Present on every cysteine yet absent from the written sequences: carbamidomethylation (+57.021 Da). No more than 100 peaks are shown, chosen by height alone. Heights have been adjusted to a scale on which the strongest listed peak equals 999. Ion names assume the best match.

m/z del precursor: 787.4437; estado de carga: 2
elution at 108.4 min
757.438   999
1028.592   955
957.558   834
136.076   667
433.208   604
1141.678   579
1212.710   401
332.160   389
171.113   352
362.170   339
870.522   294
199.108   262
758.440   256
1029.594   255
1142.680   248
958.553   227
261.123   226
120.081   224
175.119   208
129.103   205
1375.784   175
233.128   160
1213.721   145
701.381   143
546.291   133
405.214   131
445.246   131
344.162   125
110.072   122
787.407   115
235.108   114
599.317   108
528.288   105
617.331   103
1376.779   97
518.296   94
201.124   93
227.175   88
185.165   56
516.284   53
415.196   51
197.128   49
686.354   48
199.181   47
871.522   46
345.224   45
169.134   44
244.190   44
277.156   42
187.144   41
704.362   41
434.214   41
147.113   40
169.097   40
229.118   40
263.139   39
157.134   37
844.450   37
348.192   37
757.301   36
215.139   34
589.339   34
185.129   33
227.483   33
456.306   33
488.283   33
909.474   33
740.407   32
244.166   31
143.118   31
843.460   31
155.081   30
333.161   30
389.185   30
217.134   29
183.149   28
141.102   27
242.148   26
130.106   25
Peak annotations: 175.119 y1, 345.224 y3, 757.438 y7, 870.522 y8, 957.558 y9, 1028.592 y10, 1141.678 y11, 1212.710 y12, 1375.784 y13, 199.108 b2, 362.170 b3, 433.208 b4, 546.291 b5, 617.331 b6, 704.362 b7, 740.407 y7-NH3, 344.162 b3-H2O, 415.196 b4-H2O, 528.288 b5-H2O, 599.317 b6-H2O, 686.354 b7-H2O, 171.113 a2, 405.214 a4, 518.296 a5, 141.102 internal PA-CO, 157.134 internal AL-CO, 169.097 internal PA, 185.129 internal AL, 201.124 internal SL, 233.128 internal PY-CO, 235.108 internal YA, 261.123 internal PY, 332.160 internal PYA, 348.192 internal YAL, 445.246 internal PYAL, 516.284 internal PYALA, 136.076 imm Y, 333.161 internal PYA 13C, 434.214 b4 13C, 758.440 y7 13C, 871.522 y8 13C, 958.553 y9 13C, 1029.594 y10 13C, 1142.680 y11 13C, 1213.721 y12 13C, 1376.779 y13 13C
Peptide: TPYALASLPAMLGIR [almost certain, 99%]
Mass error: +1.9 ppm
Share of listed intensity explained: 85%
Cleavages seen: 9 of 14
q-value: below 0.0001
Protein's organism: Myxococcus xanthus

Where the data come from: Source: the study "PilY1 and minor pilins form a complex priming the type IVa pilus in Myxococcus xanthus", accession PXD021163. The sample comes from Myxococcus xanthus DK 1622. enzyme=trypsin. MS/MS acquired on Q Exactive.